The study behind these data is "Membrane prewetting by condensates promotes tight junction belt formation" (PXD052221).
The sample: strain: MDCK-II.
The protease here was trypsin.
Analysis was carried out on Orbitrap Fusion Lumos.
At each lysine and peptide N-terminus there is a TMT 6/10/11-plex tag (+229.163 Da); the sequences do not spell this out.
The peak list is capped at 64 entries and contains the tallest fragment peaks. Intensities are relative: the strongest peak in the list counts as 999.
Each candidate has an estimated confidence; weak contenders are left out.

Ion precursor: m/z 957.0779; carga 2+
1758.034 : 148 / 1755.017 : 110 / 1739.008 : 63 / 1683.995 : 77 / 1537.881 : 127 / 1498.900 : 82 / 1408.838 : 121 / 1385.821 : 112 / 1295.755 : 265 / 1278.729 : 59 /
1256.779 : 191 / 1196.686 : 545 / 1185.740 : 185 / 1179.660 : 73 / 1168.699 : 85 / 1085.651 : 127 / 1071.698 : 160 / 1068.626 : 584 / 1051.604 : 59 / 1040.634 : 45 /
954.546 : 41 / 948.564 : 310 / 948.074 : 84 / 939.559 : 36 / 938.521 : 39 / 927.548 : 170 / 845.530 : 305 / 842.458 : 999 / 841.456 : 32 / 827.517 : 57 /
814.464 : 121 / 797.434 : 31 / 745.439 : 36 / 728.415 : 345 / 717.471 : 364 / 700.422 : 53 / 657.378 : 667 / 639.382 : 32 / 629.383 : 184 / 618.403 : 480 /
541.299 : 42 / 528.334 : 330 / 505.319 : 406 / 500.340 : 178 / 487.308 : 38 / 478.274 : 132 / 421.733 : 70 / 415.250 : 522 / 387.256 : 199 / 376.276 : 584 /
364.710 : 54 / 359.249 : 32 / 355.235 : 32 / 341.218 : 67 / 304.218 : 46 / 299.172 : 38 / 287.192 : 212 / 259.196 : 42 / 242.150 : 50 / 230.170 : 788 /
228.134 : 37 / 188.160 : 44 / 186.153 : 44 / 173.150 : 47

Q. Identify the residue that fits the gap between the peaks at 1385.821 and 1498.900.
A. Delta = 113.079; match: leucine or isoleucine (L/I) (residue mass 113.084).

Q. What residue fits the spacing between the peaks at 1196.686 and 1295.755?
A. Spacing 99.069 -> valine (V), residue mass 99.068.

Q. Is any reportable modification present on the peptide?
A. No modifications to list.

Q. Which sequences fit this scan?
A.
1. GQLEANLLQVLEK (very strong)

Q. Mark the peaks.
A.
int(NL) 228.134
cleaved tag 230.170
int(QL) 242.150
a1 259.196
b1 287.192
int(ANL) 299.172
int(NLL) 341.218
int(LLQ) 355.235
y1-NH3 359.249
y1 376.276
a2 387.256
b2 415.250
y2-H2O 487.308
a3 500.340
y2 505.319
b3 528.334
y3 618.403
a4 629.383
b4 657.378
a5 700.422
y4 717.471
b5 728.415
a6 814.464
y5-H2O 827.517
b6 842.458
y5 845.530
b7-NH3 938.521
prec-H2O²⁺ 948.074
prec-NH3²⁺ 948.564
a8 1040.634
b8-NH3 1051.604
b8 1068.626
y7 1071.698
b9-NH3 1179.660
y8 1185.740
b9 1196.686
y9 1256.779
b10-NH3 1278.729
b10 1295.755
y10 1385.821
b11 1408.838
y11 1498.900
b12 1537.881